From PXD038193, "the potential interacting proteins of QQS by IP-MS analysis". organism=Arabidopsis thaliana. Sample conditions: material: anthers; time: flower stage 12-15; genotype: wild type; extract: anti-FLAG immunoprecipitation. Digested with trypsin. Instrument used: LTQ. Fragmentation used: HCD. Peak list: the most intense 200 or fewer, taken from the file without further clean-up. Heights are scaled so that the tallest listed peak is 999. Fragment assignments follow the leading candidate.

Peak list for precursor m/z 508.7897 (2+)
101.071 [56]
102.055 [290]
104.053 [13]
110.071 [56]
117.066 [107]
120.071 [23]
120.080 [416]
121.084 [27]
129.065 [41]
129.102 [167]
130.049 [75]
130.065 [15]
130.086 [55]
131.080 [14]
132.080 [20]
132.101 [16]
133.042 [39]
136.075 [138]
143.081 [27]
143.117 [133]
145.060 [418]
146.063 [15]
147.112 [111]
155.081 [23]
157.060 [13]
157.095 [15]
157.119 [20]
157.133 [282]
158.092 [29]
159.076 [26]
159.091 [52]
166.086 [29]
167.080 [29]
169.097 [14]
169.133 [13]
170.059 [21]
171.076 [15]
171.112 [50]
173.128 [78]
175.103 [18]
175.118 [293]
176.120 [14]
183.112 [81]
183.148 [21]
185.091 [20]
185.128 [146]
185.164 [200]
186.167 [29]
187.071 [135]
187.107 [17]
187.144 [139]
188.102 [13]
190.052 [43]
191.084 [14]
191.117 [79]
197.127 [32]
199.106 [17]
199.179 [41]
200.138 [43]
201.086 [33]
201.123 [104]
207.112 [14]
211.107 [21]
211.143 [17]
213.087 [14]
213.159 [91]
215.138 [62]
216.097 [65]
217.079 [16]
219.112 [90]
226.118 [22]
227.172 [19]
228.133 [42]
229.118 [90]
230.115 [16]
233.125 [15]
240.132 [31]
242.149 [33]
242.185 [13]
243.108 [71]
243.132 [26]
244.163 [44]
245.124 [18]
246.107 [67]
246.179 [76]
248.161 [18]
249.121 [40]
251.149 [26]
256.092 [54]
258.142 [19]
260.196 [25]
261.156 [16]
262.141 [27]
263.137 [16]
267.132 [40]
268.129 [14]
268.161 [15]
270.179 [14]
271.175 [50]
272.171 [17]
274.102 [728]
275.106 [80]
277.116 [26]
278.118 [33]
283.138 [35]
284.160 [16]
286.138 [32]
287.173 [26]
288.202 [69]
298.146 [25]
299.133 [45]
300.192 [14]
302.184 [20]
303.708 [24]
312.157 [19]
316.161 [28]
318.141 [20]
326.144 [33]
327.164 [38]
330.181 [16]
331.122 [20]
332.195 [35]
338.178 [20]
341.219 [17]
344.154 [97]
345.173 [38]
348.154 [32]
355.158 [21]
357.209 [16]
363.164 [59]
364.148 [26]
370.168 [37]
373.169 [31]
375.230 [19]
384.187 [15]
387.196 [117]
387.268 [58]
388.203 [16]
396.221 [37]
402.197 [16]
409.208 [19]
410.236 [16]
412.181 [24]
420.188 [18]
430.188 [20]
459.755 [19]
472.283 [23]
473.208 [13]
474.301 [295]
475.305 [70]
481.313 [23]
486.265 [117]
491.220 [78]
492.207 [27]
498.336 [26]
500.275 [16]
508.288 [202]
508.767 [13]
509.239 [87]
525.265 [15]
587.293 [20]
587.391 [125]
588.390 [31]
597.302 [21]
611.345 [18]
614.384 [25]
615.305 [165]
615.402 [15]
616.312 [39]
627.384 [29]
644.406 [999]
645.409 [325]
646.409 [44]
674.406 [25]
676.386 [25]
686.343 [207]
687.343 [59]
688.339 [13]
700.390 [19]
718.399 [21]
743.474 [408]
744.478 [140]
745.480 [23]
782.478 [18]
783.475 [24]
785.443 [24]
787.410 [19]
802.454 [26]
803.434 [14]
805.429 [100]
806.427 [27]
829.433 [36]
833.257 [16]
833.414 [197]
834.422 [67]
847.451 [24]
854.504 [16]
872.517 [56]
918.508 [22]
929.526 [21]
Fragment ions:
y(1)	175.118
y(2)	288.202
y(3)	387.268
y(4)	474.301
y(5)	587.391
y(6)	644.406
y(7)	743.474
y(8)	872.517
b(2)	145.060
b(3)	274.102
b(4)	373.169
b(5)	430.188
y(1)-NH3	158.092
y(2)-NH3	271.175
y(6)-NH3	627.384
y(8)-H2O	854.504
b(3)-H2O	256.092
b(4)-H2O	355.158
b(5)-H2O	412.181
b(6)-H2O	525.265
a(2)	117.066
a(3)	246.107
a(4)	345.173
a(5)	402.197
parent-NH3++	500.275
int(GLS-H2O)	240.132
int(GLS)	258.142
int(GEV-H2O)	268.129
int(VGL)	270.179
int(GEV)	286.138
int(LSV)	300.192
int(VGLS)	357.209
imm. E	102.055
b(2) 13C	146.063
y(1) 13C	176.120
b(3) 13C	275.106
y(4) 13C	475.305
y(5) 13C	588.390
y(6) 13C	645.409
y(6) 13C2	646.409
y(7) 13C	744.478
y(7) 13C2	745.480
Candidate: SGEVGLSVLR (prob. 99%)
Molecular formula: C43H77N13O15 | Monoisotopic mass: 1015.5662 Da | Error: -1.3 ppm | Intensity explained: 41% | Bonds covered: 8 of 9 | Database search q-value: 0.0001 | Precursor neutral mass: 1015.565 Da | Stretches of unproven order: S1-G2